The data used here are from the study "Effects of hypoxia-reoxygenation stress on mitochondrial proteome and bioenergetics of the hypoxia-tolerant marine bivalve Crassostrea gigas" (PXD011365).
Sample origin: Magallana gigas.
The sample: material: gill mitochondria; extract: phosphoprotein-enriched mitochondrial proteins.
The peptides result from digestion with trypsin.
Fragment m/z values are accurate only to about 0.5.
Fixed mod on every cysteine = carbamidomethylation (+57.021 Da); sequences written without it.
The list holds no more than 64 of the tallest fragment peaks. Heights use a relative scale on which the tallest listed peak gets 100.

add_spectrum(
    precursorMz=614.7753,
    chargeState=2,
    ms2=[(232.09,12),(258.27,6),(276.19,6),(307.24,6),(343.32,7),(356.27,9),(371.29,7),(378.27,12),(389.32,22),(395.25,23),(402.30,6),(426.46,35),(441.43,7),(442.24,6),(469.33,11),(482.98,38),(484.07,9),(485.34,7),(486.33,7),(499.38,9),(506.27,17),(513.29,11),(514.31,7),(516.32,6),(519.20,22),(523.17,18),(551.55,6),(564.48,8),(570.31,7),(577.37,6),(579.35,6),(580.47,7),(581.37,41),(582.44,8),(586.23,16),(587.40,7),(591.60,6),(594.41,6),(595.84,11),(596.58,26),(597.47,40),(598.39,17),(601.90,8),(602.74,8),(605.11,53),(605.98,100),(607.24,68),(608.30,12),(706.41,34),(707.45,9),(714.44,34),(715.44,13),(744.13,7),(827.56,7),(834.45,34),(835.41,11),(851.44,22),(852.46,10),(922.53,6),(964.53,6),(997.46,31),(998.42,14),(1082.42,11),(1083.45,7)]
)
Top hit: CAYQVTQACK
Conf.: confident
Elemental formula: C50H81N15O17S2 | Calculated monoisotopic mass: 1227.5376 Da | Error: -1.3 ppm | Bond coverage: 8 of 9 | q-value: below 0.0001 | Residues the ladder does not order: C1-A2
Ions assigned: [(307.24, "y_2"), (378.27, "y_3"), (506.27, "y_4"), (607.24, "y_5"), (706.41, "y_6"), (834.45, "y_7"), (997.46, "y_8"), (499.38, "y_8^2+"), (232.09, "b_2"), (395.25, "b_3"), (523.17, "b_4"), (851.44, "b_7"), (922.53, "b_8"), (1082.42, "b_9"), (605.98, "precursor-H2O^2+"), (608.30, "y_5 isotope"), (707.45, "y_6 isotope"), (835.41, "y_7 isotope"), (852.46, "b_7 isotope"), (998.42, "y_8 isotope"), (1083.45, "b_9 isotope")]